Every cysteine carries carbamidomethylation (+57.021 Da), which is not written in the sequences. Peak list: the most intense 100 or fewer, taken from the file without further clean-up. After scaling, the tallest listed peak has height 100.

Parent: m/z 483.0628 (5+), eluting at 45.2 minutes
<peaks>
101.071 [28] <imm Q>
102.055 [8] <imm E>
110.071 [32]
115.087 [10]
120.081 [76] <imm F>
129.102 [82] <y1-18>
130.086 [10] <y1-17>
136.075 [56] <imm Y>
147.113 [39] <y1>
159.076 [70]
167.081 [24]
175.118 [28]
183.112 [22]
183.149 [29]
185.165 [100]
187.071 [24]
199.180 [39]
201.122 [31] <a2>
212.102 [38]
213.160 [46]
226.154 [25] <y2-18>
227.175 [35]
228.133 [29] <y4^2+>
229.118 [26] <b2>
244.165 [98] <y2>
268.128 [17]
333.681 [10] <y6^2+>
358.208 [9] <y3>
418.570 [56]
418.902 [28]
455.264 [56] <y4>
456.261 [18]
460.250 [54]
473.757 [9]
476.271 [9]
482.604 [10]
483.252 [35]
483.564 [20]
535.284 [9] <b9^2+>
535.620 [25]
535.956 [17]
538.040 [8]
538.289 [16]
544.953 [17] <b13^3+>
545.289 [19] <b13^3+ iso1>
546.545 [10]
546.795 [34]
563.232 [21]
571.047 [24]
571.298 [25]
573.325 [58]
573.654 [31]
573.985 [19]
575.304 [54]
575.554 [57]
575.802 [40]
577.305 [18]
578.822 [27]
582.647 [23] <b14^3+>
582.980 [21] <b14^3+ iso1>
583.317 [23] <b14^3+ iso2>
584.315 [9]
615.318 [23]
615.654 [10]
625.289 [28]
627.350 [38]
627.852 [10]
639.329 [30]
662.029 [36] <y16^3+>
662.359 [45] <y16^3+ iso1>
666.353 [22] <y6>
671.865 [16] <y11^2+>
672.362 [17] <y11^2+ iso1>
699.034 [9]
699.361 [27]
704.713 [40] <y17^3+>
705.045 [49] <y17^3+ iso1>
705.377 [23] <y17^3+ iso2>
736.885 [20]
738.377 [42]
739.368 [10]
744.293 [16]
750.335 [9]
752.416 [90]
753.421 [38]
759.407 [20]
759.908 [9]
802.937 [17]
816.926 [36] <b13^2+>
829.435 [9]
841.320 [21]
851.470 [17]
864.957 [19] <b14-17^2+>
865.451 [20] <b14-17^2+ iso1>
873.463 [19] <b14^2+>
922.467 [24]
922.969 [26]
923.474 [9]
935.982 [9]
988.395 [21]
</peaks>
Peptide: LDAQLRDKEFYRPIPNPNPK, probability 0.99
Modified residues: none; Molecular formula: C109H171N31O31; Monoisotopic mass: 2410.2757 Da; Error: +0.8 ppm; Matched intensity: 36%; Source protein: Protein SPMIP9 (SPMIP9, Q96LM6); Protein positions: 44-63; Measured neutral mass: 2410.278 Da; Order not fixed by the main ion series: L1-D2, L5-E9, F10-P13, P15-N16

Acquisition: Source species: Homo sapiens. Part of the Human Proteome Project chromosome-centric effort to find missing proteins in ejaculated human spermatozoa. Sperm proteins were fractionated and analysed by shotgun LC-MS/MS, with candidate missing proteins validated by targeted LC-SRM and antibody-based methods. Sample details: material: ejaculated spermatozoa. Peptides were generated by digestion with trypsin. Fragmentation was carried out by HCD.